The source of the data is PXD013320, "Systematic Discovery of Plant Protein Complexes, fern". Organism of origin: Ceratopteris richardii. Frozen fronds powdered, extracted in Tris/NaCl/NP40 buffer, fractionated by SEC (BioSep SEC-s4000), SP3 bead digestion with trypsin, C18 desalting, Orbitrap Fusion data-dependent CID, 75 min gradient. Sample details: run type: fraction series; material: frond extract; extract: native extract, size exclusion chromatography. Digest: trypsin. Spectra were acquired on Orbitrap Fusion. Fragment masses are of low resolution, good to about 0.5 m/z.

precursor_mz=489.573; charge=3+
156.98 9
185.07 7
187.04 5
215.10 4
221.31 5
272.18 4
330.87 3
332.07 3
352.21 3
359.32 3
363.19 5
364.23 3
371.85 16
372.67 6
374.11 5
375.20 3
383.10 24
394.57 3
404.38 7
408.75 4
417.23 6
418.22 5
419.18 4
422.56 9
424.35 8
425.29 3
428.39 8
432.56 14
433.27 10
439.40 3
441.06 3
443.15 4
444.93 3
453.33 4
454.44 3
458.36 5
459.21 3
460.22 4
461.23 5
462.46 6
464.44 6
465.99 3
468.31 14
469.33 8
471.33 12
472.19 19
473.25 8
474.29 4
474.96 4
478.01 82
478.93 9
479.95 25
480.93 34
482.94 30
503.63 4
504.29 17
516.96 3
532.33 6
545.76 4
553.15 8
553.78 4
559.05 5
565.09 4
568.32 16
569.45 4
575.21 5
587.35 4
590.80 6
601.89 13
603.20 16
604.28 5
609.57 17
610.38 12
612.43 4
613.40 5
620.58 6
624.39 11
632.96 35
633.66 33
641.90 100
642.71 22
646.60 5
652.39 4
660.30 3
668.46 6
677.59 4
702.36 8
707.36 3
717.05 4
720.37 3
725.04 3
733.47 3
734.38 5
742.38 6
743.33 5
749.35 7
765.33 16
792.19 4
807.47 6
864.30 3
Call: AIFEAAVNM[Oxidation]SNQR (99%)
Explained intensity: 31% | Backbone bonds with an ion: 8 of 12 | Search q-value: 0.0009 | From protein: Pyruvate, phosphate dikinase (KP509_21G000900, A0A8T2S8S2) | Protein's organism: Ceratopteris richardii | Order not shown by the fragments: A1-I2, N8-M9, N11-R13
Assignments: y3 417.23, y4 504.29, y6 765.33, y6++ 383.10, y7 864.30, y7++ 432.56, y8++ 468.31, y10++ 568.32, y11++ 641.90, b2 185.07, b4 461.23, b5 532.33, b6 603.20, b7 702.36, y11-H2O++ 632.96, a2 or y1-H2O 156.98, b6 13C 604.28